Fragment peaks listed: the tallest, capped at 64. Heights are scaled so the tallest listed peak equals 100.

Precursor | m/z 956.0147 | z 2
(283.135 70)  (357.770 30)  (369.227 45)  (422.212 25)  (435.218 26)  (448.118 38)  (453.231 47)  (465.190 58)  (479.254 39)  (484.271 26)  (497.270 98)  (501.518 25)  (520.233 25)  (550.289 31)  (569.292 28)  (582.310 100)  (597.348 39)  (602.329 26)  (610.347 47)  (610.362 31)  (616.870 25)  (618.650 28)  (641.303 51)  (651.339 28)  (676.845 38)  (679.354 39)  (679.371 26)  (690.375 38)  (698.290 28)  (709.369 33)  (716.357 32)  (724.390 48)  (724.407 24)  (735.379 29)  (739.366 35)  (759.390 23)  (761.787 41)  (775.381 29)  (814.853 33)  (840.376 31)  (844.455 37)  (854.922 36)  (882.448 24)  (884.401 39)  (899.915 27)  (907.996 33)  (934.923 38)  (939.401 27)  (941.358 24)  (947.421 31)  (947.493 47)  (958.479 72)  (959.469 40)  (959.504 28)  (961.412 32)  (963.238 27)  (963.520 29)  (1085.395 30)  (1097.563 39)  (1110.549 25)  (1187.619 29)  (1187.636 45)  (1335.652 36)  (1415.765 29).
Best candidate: PANTLINPQPITTFQQK 75%
Observed mass: 1910.015 Da
Identified fragments: 550.29 is y4 | 651.34 is y5 | 1187.64 is y10 | 283.14 is b3 | 497.27 is b5 | 610.36 is b6 | 724.41 is b7 | 735.38 is y6-NH3 | 479.25 is b5-H2O | 947.49 is parent-NH3(2+)

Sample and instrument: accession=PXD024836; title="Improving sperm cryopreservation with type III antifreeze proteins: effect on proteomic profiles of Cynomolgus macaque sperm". Proteins were subjected to digestion with trypsin. The peptides were measured on timsTOF Pro.